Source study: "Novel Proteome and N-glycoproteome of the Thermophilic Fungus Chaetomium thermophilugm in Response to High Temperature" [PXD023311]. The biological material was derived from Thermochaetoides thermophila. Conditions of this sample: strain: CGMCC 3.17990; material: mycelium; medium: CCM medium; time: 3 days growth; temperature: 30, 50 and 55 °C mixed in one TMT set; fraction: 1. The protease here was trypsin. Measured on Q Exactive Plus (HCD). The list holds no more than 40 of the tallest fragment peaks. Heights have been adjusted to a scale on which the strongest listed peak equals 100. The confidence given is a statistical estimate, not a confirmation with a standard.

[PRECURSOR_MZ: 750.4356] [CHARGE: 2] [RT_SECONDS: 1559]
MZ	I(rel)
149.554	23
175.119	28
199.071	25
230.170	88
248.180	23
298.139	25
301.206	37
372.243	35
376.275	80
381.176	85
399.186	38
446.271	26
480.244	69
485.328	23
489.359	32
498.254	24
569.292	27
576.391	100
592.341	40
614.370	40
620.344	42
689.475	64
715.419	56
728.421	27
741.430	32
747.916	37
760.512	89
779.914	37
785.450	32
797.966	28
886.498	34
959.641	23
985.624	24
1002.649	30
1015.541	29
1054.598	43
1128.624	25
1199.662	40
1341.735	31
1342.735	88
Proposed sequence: [TMT6plex]-AALETPLELASR, probability 99%
Formula: C63[13C]4H115N16[15N]O21
Precursor error: +0.6 ppm
Matched intensity: 34%
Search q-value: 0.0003
Measured neutral mass: 1498.857 Da
Order not shown by the fragments: P6-E8, L9-S11
Fragment ions: 175.119 y1, 230.170 whole tag, 301.206 b1, 372.243 b2, 446.271 y4, 485.328 b3, 614.370 b4, 715.419 b5, 741.430 precursor-H2O++, 785.450 y7, 886.498 y8, 1015.541 y9, 1054.598 b8, 1128.624 y10, 1199.662 y11